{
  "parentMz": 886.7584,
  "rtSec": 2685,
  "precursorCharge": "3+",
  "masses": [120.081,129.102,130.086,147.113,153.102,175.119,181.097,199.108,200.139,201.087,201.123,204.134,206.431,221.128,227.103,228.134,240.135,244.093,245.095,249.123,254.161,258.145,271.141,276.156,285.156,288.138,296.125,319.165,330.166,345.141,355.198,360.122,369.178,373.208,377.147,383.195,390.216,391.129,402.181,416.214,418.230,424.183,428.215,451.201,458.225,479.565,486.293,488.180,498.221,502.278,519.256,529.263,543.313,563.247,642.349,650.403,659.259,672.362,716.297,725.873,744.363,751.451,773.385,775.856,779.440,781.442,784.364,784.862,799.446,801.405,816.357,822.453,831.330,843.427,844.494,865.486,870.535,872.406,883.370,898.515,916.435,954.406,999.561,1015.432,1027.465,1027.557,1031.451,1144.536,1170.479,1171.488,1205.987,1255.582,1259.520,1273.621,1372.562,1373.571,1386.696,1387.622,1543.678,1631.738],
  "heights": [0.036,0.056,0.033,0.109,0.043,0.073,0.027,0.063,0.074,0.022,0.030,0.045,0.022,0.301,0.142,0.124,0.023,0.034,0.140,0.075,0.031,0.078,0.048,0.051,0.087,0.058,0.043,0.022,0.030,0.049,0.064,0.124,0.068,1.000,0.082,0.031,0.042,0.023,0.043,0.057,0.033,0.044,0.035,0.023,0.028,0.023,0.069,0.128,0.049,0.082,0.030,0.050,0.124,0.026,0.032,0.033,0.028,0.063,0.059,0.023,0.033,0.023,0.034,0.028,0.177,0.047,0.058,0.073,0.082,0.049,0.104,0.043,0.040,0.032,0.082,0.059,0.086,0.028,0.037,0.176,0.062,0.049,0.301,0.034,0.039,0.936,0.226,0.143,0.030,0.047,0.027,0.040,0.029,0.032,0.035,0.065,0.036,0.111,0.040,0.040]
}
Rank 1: TFPRPVTVEPM(ox)DQLDDEEGLPEK
Reliability: firm, 99%
Mods: oxidation on M11 | Formula: C115H180N28O42S | Calculated monoisotopic mass: 2657.2531 Da | Mass error: +0.1 ppm | Share of listed intensity explained: 65% | Organism: Homo sapiens | Precursor neutral mass: 2657.253 Da | Stretches of unproven order: T1-F2, P3-R4, P5-T7, P10-M11, D12-Q13
Fragment assignments:
120.081  F immonium
129.102  y1-18
130.086  y1-17
147.113  y1
199.108  EP-28 internal
201.123  VT internal
221.128  a2
227.103  EP internal
244.093  DQ internal
245.095  PM(ox) internal
249.123  b2
254.161  PR internal
258.145  y2-18
276.156  y2
330.166  TVE internal
355.198  y3-18
360.122  PM(ox)D internal
373.208  y3
391.129  M(ox)DQ internal
486.293  y4
488.180  PM(ox)DQ internal
502.278  b4
543.313  y5
650.403  PRPVTV internal
672.362  y6
716.297  PM(ox)DQLD internal
781.442  b7-18
784.364  y14-64(2+)
784.862  y14-64(2+)+i
799.446  b7
801.405  y7
816.357  y14(2+)
898.515  b8
999.561  a9
1027.557  b9
1031.451  y9
1144.536  y10
1387.622  y12

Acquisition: Organism(s): Homo sapiens. Sample details: clinical group: histologically normal; time: adult; material: monocytes; extract: basic reversed-phase peptide fractionation; method: basic reversed-phase fractionation, LTQ Orbitrap Elite; fraction: 17. The fragmentation method was HCD.